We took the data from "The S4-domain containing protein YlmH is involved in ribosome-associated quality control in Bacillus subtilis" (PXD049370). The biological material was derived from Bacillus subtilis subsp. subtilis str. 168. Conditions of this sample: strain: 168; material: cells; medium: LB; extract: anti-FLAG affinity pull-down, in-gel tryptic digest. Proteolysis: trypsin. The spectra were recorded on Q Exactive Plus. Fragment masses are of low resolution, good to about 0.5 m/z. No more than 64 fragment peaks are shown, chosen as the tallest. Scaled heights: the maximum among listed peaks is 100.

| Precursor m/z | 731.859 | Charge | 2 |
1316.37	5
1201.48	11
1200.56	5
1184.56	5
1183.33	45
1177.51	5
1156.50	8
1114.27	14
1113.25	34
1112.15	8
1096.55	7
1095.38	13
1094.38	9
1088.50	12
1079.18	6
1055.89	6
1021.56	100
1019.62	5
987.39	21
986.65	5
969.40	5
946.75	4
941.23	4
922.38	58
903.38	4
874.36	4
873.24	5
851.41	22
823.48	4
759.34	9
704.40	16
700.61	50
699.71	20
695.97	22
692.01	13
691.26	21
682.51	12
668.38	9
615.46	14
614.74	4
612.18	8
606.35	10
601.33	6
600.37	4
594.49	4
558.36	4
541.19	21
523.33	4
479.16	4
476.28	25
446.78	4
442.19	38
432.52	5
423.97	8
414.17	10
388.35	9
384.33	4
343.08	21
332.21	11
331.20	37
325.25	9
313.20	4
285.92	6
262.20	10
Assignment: [Delta:H(2)C(2)]-DGSGVVAM[Oxidation]DITIDK (85%)
Cleavages seen: 10 of 13
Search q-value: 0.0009
Protein match: Methyl-accepting chemotaxis protein McpB (mcpB, P39215)
Protein positions: 175-188
What each peak is: 262.20 -> y2 | 325.25 -> b4-H2O | 343.08 -> b4 | 414.17 -> a5 | 442.19 -> b5 | 476.28 -> y4 | 523.33 -> b6-H2O | 541.19 -> b6 | 612.18 -> b7 | 704.40 -> y6 | 759.34 -> b8 | 851.41 -> y7 | 874.36 -> b9 | 922.38 -> y8 | 969.40 -> b10-H2O | 987.39 -> b10 | 1021.56 -> y9 | 1088.50 -> b11 | 1177.51 -> y11 | 1201.48 -> b12